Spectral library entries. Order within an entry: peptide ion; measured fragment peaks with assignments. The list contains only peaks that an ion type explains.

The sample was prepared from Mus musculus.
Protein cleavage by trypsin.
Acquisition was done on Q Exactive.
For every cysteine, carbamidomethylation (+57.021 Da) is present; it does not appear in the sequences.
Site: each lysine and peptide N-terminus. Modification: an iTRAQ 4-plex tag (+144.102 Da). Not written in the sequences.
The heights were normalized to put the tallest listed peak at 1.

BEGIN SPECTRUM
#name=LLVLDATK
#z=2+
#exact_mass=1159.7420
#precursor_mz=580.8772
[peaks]
> 145.108, 0.680 (intact tag)
> 230.199, 0.089 (a1)
> 258.193, 0.232 (b1)
> 291.215, 1.000 (y1)
> 371.277, 0.259 (b2)
> 392.262, 0.255 (y2)
> 442.351, 0.096 (a3)
> 463.300, 0.417 (y3)
> 470.345, 0.213 (b3)
> 578.327, 0.254 (y4)
> 691.411, 0.334 (y5)
> 698.458, 0.063 (b5)
> 790.480, 0.181 (y6)
> 903.564, 0.238 (y7)
END SPECTRUM
Match probability: 99%

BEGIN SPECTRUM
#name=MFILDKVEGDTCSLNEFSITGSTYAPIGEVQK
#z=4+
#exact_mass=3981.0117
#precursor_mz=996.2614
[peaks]
> 120.081, 0.515 (imm(F))
> 133.043, 0.123 (imm(C(cam)))
> 136.076, 0.552 (imm(Y))
> 145.108, 0.444 (intact tag)
> 276.149, 0.164 (b1)
> 291.214, 1.000 (y1)
> 397.210, 0.122 (int PIGE)
> 401.263, 0.129 (y2-H2O)
> 402.247, 0.336 (y2-NH3)
> 419.272, 0.357 (y2)
> 423.220, 0.186 (b2)
> 457.774, 0.128 (y7++)
> 518.343, 0.285 (y3)
> 536.304, 0.244 (b3)
> 632.866, 0.205 (b8++)
> 687.375, 0.118 (y5-NH3)
> 704.406, 0.563 (y5)
> 718.890, 0.321 (b10++)
> 764.418, 0.216 (b5)
> 769.413, 0.149 (b11++)
> 817.488, 0.160 (y6)
> 849.430, 0.125 (b12++)
> 883.940, 0.209 (b13-H2O++)
> 884.435, 0.299 (b13-NH3++)
> 892.945, 0.225 (b13++)
> 897.509, 0.141 (y7-NH3)
> 914.542, 0.843 (y7)
> 940.480, 0.197 (b14-H2O++)
> 985.583, 0.301 (y8)
> 1006.514, 0.305 (b15++)
> 1036.610, 0.137 (b6)
> 1071.030, 0.144 (b16++)
> 1135.679, 0.126 (b7)
> 1148.640, 0.112 (y9)
END SPECTRUM
Match probability: 99%

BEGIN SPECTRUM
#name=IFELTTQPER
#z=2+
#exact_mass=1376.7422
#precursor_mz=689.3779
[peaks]
> 101.071, 0.065 (imm(Q))
> 112.087, 0.035 (imm(R-NH3))
> 120.081, 0.118 (imm(F))
> 145.108, 0.953 (intact tag)
> 158.092, 0.081 (y1-NH3)
> 175.119, 0.666 (y1)
> 199.108, 0.077 (int PE-CO)
> 215.139, 0.066 (int LT)
> 226.118, 0.063 (int QP)
> 227.103, 0.126 (int PE)
> 230.113, 0.036 (int TQ)
> 230.198, 0.235 (a1)
> 249.123, 0.053 (int FE-CO)
> 258.193, 0.408 (b1)
> 277.118, 0.119 (int FE)
> 287.135, 0.081 (y2-NH3)
> 384.187, 0.577 (y3-NH3)
> 390.202, 0.112 (int FEL)
> 401.214, 0.271 (y3)
> 405.261, 0.084 (b2)
> 491.251, 0.046 (int FELT)
> 506.310, 0.079 (a3)
> 511.262, 0.037 (y4-H2O)
> 512.245, 0.063 (y4-NH3)
> 529.273, 0.087 (y4)
> 534.304, 0.485 (b3)
> 630.321, 0.197 (y5)
> 647.390, 0.173 (b4)
> 730.429, 0.094 (b5-H2O)
> 731.368, 0.391 (y6)
> 748.434, 0.046 (b5)
> 831.471, 0.036 (b6-H2O)
> 844.452, 0.553 (y7)
> 955.483, 0.066 (y8-H2O)
> 973.494, 0.349 (y8)
> 1102.546, 0.054 (y9-H2O)
> 1120.563, 1.000 (y9)
END SPECTRUM
Match probability: 99%

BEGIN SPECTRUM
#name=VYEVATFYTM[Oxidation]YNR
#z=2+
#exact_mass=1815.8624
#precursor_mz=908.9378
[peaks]
> 112.087, 0.075 (imm(R-NH3))
> 120.081, 0.122 (imm(F))
> 136.076, 0.622 (imm(Y))
> 145.109, 1.000 (intact tag)
> 158.092, 0.113 (y1-NH3)
> 175.119, 0.559 (y1)
> 216.182, 0.334 (a1)
> 244.177, 0.481 (b1)
> 272.135, 0.119 (y2-NH3)
> 392.180, 0.053 (int YEV)
> 394.175, 0.062 (int TFY-H2O)
> 407.240, 0.171 (b2)
> 412.187, 0.051 (int TFY)
> 435.197, 0.087 (y3-NH3)
> 452.225, 0.142 (y3)
> 508.288, 0.154 (a3)
> 535.263, 0.065 (y4-CH4SO)
> 536.284, 0.867 (b3)
> 635.354, 0.205 (b4)
> 636.309, 0.060 (y5-CH4SO)
> 706.391, 0.170 (b5)
> 789.427, 0.129 (b6-H2O)
> 946.441, 0.166 (y7-CH4SO)
> 1047.486, 0.204 (y8-CH4SO)
> 1118.522, 0.413 (y9-CH4SO)
> 1217.592, 0.170 (y10-CH4SO)
> 1346.644, 0.106 (y11-CH4SO)
> 1509.700, 0.151 (y12-CH4SO)
> 1510.705, 0.197 (b11-H2O)
END SPECTRUM
Match probability: 99%

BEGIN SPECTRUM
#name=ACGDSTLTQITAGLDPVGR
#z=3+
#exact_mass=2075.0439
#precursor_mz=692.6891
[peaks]
> 101.071, 0.037 (imm(Q))
> 145.097, 0.030 (int TA-CO)
> 145.108, 0.017 (intact tag)
> 158.092, 0.016 (y1-NH3)
> 169.134, 0.058 (int PV-CO)
> 173.092, 0.026 (int TA)
> 175.119, 0.079 (y1)
> 187.144, 0.024 (int TL-CO)
> 197.128, 0.114 (int PV)
> 212.103, 0.024 (int TQ-H2O)
> 214.155, 0.025 (int QI-CO)
> 215.114, 0.018 (y2-NH3)
> 215.139, 0.043 (int TL)
> 216.145, 0.018 (b1)
> 230.113, 0.129 (int TQ)
> 232.140, 0.036 (y2)
> 242.150, 0.015 (int QI)
> 254.150, 0.030 (int PVG)
> 314.181, 0.016 (y3-NH3)
> 325.187, 0.045 (int LTQ-H2O)
> 326.171, 0.023 (int LDP)
> 343.196, 0.017 (int LTQ)
> 376.177, 0.031 (b2)
> 410.250, 0.035 (y4-H2O)
> 411.233, 0.078 (y4-NH3)
> 428.261, 1.000 (y4)
> 433.198, 0.023 (b3)
> 526.262, 0.021 (y5-NH3)
> 543.289, 0.083 (y5)
> 548.226, 0.233 (b4)
> 617.248, 0.063 (b5-H2O)
> 635.258, 0.129 (b5)
> 656.374, 0.040 (y6)
> 708.311, 0.028 (a6)
> 713.394, 0.271 (y7)
> 718.295, 0.334 (b6-H2O)
> 736.306, 0.312 (b6)
> 784.432, 0.178 (y8)
> 821.394, 0.027 (a7)
> 831.379, 0.086 (b7-H2O)
> 849.389, 0.147 (b7)
> 885.479, 0.332 (y9)
> 932.427, 0.147 (b8-H2O)
> 950.437, 0.057 (b8)
> 998.563, 0.081 (y10)
> 1060.485, 0.036 (b9-H2O)
> 1078.495, 0.078 (b9)
> 1109.597, 0.014 (y11-NH3)
> 1126.623, 0.017 (y11)
END SPECTRUM
Match probability: 99%

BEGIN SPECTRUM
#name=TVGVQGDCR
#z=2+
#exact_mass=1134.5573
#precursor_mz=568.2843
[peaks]
> 101.071, 0.024 (imm(Q))
> 112.087, 0.027 (imm(R-NH3))
> 133.043, 0.041 (imm(C(cam)))
> 145.109, 0.301 (intact tag)
> 158.092, 0.063 (y1-NH3)
> 175.119, 0.151 (y1)
> 218.162, 0.216 (a1)
> 246.157, 0.228 (b1)
> 285.155, 0.021 (int GVQ)
> 301.114, 0.050 (int QGD)
> 317.231, 0.029 (a2)
> 318.123, 0.131 (y2-NH3)
> 333.086, 0.016 (int GDC)
> 335.150, 1.000 (y2)
> 345.225, 0.049 (b2)
> 402.247, 0.360 (b3)
> 433.149, 0.020 (y3-NH3)
> 473.320, 0.079 (a4)
> 490.171, 0.035 (y4-NH3)
> 501.316, 0.107 (b4)
> 507.198, 0.045 (y4)
> 617.248, 0.017 (y5-H2O)
> 618.230, 0.065 (y5-NH3)
> 629.375, 0.037 (b5)
> 635.258, 0.080 (y5)
> 734.325, 0.041 (y6)
> 774.321, 0.038 (y7-NH3)
> 791.347, 0.281 (y7)
> 801.423, 0.062 (b7)
> 890.416, 0.229 (y8)
END SPECTRUM
Match probability: 99%